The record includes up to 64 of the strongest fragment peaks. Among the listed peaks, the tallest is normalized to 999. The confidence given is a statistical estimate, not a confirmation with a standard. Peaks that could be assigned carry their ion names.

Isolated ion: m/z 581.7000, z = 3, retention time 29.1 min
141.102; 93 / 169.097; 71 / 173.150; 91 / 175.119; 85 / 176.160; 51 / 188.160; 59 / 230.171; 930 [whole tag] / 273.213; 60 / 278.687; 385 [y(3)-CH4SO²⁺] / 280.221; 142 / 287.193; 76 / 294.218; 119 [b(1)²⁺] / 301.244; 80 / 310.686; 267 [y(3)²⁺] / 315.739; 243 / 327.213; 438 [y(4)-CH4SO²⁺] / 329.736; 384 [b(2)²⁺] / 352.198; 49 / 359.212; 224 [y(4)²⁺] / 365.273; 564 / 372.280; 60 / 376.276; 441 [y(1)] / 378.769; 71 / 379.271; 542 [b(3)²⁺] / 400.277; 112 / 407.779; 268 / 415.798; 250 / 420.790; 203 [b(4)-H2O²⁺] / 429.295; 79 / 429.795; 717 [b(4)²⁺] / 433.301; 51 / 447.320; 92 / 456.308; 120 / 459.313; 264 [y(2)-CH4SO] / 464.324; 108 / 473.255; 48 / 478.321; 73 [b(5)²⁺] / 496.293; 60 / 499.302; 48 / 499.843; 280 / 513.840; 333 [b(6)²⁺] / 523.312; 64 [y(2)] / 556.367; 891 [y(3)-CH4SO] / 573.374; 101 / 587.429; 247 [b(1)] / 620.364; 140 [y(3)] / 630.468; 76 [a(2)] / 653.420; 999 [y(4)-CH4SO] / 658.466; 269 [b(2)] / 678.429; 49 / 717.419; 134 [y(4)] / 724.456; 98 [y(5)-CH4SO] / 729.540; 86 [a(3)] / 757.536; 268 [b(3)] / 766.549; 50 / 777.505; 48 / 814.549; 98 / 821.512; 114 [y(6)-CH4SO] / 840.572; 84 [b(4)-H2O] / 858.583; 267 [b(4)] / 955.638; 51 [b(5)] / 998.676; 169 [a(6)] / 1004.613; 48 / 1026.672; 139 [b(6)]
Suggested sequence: [+229.1629]-K[+229.1629]AVTPAPPM[+15.9949]K[+229.1629]
Assignment confidence: very strong
Mods: a TMT 6/10/11-plex tag on the N-terminus, a TMT 6/10/11-plex tag on K1, oxidation on M9 and a TMT 6/10/11-plex tag on K10
Theoretical neutral mass: 1742.0733 Da
Intensity explained: 72%
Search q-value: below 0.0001
Protein match: NADH dehydrogenase [ubiquinone] 1 alpha subcomplex subunit 7 (Ndufa7, Q9Z1P6)
Protein's organism: Mus musculus
Residues the ladder does not order: none

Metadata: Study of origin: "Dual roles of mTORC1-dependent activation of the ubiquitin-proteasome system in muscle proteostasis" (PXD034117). Sample organism: Mus musculus. Experimental condition: material: skeletal muscle. enzyme=trypsin. Acquisition was done on Q Exactive HF.